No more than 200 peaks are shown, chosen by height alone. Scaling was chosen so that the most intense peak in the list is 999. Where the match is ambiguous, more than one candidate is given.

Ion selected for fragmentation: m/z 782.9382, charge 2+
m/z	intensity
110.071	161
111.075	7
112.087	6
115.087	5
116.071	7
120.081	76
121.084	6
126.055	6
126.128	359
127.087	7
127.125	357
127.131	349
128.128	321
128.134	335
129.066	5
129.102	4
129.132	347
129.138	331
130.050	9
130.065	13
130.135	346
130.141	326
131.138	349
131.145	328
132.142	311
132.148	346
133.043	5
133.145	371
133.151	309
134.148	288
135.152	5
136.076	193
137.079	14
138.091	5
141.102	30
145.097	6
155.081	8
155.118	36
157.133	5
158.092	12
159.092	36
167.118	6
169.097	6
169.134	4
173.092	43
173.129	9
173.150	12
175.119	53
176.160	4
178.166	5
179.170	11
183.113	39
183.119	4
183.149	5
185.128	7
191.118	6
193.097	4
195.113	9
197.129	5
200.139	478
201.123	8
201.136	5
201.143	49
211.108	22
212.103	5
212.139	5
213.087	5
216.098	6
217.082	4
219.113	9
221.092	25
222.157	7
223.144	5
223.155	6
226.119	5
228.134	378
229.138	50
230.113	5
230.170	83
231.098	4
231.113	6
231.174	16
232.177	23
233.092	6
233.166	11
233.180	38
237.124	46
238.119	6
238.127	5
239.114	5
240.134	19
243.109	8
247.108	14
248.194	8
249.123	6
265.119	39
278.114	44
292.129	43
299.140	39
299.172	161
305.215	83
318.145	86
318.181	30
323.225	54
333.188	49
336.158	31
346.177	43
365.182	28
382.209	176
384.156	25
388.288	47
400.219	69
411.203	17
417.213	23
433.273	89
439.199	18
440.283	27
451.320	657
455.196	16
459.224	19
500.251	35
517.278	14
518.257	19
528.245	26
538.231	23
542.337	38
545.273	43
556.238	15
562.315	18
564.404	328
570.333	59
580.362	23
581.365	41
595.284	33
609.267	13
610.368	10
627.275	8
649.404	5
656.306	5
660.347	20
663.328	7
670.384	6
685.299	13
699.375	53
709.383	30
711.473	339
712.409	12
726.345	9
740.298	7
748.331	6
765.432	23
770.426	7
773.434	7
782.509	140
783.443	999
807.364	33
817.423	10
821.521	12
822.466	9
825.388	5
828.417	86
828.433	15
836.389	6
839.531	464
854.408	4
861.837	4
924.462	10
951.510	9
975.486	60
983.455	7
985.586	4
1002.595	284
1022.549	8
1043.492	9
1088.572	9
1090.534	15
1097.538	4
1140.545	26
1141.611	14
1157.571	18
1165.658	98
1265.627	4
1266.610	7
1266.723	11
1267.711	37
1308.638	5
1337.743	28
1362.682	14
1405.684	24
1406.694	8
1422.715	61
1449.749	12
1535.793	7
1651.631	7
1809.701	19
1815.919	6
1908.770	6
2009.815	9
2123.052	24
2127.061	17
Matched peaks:
y1 +K(tmtpro): 451.320
y2 +I: 564.404
y3 +F: 711.473
y5 +GA: 839.531
y6 +Y: 1002.595
y7 +Y: 1165.658
y9 +AT: 1337.743
b2 +NI: 228.134
b3 +A: 299.172
b4 +T: 400.219
b6 +YY: 726.345
b8 +GA: 854.408
b2-NH3: 211.108
b4-H2O: 382.209
b5-H2O: 545.273
b8-H2O: 836.389
b9-H2O: 983.455
b10-NH3: 1097.538
a2: 200.139
int. GA: 129.066
int. AT-CO: 145.097
int. AT-H2O: 155.081
int. IA-CO: 157.133
int. AT: 173.092
int. IA: 185.128
int. AF-CO: 191.118
int. YG-CO: 193.097
int. AF: 219.113
int. YG: 221.092
int. TY-CO: 237.124
int. TY-H2O: 247.108
int. TY: 265.119
int. YGA: 292.129
int. ATY-H2O: 318.145
int. ATY: 336.158
int. YYG: 384.156
int. YGAF: 439.199
int. YYGA: 455.196
imm F: 120.081
imm Y: 136.076
intact tag: 305.215
tag reporter: 126.128
tag reporter: 127.125
tag reporter: 127.131
tag reporter: 128.128
tag reporter: 128.134
tag reporter: 129.132
tag reporter: 129.138
tag reporter: 130.135
tag reporter: 130.141
tag reporter: 131.138
tag reporter: 131.145
tag reporter: 132.142
tag reporter: 132.148
tag reporter: 133.145
tag reporter: 133.151
tag reporter: 134.148
tag reporter: 135.152
imm F M+1: 121.084
imm Y M+1: 137.079
a2 M+1: 201.143
b2 M+1: 229.138
int. TY-CO M+1: 238.127
Assignment: NIATYYGAFIK(tmtpro)
Probability: 0.99
Formula: C69[13C]7H114N14[15N]2O19 | Matched intensity: 73% | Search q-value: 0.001 | Measured neutral mass: 1563.862 Da | Order not fixed by the main ion series: N1-I2, G7-A8

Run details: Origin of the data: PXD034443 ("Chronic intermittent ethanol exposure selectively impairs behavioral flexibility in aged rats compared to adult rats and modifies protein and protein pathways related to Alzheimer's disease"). Biological source: Rattus norvegicus. The sample: material: hippocampus; time: young adult (8 weeks old at start); tmt mix: ethanol gavage and water gavage rats; fraction: 9. The digestion used trypsin. Source instrument: Q Exactive HF.